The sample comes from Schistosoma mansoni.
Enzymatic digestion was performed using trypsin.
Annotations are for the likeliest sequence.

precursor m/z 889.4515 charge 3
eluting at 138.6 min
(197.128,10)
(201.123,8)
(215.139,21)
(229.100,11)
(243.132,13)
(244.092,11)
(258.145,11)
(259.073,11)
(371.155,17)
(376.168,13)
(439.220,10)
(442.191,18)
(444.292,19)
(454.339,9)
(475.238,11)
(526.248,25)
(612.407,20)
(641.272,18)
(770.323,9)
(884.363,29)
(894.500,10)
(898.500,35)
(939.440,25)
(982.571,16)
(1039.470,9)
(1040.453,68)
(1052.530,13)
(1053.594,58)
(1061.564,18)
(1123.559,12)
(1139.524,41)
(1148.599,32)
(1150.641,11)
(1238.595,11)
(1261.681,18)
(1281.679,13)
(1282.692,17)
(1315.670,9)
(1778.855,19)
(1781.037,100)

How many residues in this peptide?
Number of residues: 25.

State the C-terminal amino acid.
Lysine [K].

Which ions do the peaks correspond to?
{"439.220": "y3", "526.248": "y4", "641.272": "y5", "770.323": "y6", "884.363": "y7", "1040.453": "y9", "1139.524": "y10", "1238.595": "y11", "454.339": "b4", "612.407": "b6", "982.571": "b10", "1053.594": "b11", "1150.641": "b12", "1281.679": "b13", "258.145": "y2-H2O", "201.123": "IS internal", "229.100": "PM internal", "244.092": "NE internal", "371.155": "PSAD internal", "376.168": "PMF internal", "442.191": "PSADA internal", "475.238": "PMFV internal", "1282.692": "b13 isotope"}

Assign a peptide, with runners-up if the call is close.
1) KVIISAPSADAPMFVVGVNEN(deam)SYEK (confidence 0.98)